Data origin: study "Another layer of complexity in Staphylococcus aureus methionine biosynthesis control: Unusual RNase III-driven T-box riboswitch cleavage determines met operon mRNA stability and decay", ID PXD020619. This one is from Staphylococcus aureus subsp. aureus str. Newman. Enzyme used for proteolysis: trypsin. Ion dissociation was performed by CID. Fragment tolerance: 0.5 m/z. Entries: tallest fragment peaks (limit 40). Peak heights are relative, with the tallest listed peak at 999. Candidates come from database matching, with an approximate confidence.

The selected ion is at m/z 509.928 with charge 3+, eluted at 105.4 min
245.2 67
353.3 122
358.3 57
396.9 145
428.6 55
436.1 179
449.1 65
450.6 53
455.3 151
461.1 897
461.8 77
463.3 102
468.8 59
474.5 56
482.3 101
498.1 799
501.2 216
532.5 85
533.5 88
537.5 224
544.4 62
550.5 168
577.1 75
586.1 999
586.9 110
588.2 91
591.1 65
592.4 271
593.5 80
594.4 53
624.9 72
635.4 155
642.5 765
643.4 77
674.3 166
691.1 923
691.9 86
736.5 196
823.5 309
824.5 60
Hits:
  FPIPHISTGDMFR[Label:13C(6)15N(4)] | high
Modified residues: a heavy SILAC label on R13
Calculated mass: 1526.7579 Da
Matched intensity: 68%
Cleavages seen: 9 of 12
Organism: Staphylococcus aureus
Order not shown by the fragments: G9-D10, M11-R13
Interpreted peaks:
245.2 67 "b2"
353.3 122 "b6^2"
358.3 57 "b3"
396.9 145 "b7^2"
428.6 55 "n/a"
436.1 179 "n/a"
449.1 65 "n/a"
450.6 53 "n/a"
455.3 151 "b4 or y12-H2O^3"
461.1 897 "y12^3"
461.8 77 "n/a"
463.3 102 "y3"
468.8 59 "y8^2"
474.5 56 "n/a"
482.3 101 "n/a"
498.1 799 "n/a"
501.2 216 "n/a"
532.5 85 "n/a"
533.5 88 "b10^2"
537.5 224 "y9^2"
544.4 62 "n/a"
550.5 168 "n/a"
577.1 75 "n/a"
586.1 999 "y10^2"
586.9 110 "n/a"
588.2 91 "n/a"
591.1 65 "n/a"
592.4 271 "b5"
593.5 80 "b5 13C"
594.4 53 "n/a"
624.9 72 "n/a"
635.4 155 "y5"
642.5 765 "y11^2"
643.4 77 "n/a"
674.3 166 "n/a"
691.1 923 "y12^2"
691.9 86 "n/a"
736.5 196 "y6"
823.5 309 "y7"
824.5 60 "y7 13C"